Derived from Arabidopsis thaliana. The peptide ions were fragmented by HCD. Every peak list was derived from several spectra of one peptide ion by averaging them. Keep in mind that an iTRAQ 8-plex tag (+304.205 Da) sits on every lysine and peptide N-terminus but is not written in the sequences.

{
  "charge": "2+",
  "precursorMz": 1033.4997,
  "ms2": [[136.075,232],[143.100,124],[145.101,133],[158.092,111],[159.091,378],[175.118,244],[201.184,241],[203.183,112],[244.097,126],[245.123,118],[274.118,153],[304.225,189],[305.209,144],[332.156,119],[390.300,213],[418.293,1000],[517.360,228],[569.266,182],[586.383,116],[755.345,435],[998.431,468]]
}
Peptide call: LVSWYDNEWGYSSR
Est. probability: 90%
Theoretical neutral mass: 2064.9848 Da; Matched intensity: 82%; Backbone bonds with an ion: 6 of 13
Fragment ions:
mz,ion
418.293,b1
998.431,y8
755.345,y6
159.091,Imm-W
175.118,y1
136.075,Imm-Y
517.360,b2
390.300,a1
569.266,y5
274.118,int. SW
305.209,tag ion
332.156,y3-17
245.123,y2-17
586.383,b3-18
158.092,y1-17